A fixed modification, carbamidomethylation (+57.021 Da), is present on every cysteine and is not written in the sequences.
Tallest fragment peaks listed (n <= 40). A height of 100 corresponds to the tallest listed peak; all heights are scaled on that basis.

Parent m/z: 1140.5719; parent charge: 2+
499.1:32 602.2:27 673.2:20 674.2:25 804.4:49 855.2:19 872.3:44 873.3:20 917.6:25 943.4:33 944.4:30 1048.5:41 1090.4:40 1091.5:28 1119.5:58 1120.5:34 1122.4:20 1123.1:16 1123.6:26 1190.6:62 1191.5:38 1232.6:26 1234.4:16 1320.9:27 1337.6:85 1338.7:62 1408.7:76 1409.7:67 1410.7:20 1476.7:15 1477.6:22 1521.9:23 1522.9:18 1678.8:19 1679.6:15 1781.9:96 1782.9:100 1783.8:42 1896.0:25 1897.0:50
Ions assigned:
mz,ion
1782.9,y17 isotope
1781.9,y17
1337.6,y13
1408.7,y14
1409.7,y14 isotope
1190.6,y12
1338.7,y13 isotope
1119.5,y11
804.4,y8
872.3,b8
1048.5,y10
1090.4,b10
1191.5,y12 isotope
1120.5,y11 isotope
943.4,b9
499.1,b5
1091.5,b10 isotope
602.2,y6
1232.6,b12
917.6,y9
1896.0,y18
1521.9,y15
673.2,y7
873.3,b8 isotope
1678.8,b16
855.2,b8-NH3
1522.9,y15 isotope
1679.6,b16 isotope
1476.7,b14
Peptide: DPTANPYLAFAAMLMAGLDGIK
Probability correct: 99%
Mods: none; Elemental formula: C103H162N24O30S2; Precursor mass error: -1.7 ppm; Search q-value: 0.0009; Precursor neutral mass: 2279.129 Da; Order not fixed by the main ion series: D1-A4, P6-Y7, G17-K22

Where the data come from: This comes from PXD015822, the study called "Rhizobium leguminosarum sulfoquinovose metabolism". Sample species: Rhizobium cf. leguminosarum. Recorded for this sample: material: whole cell lysate; treatment: sulfoquinovose. Protease: trypsin. Instrument = LTQ Orbitrap Elite; fragmentation = CID. Expect fragment mass errors of up to 0.5 m/z.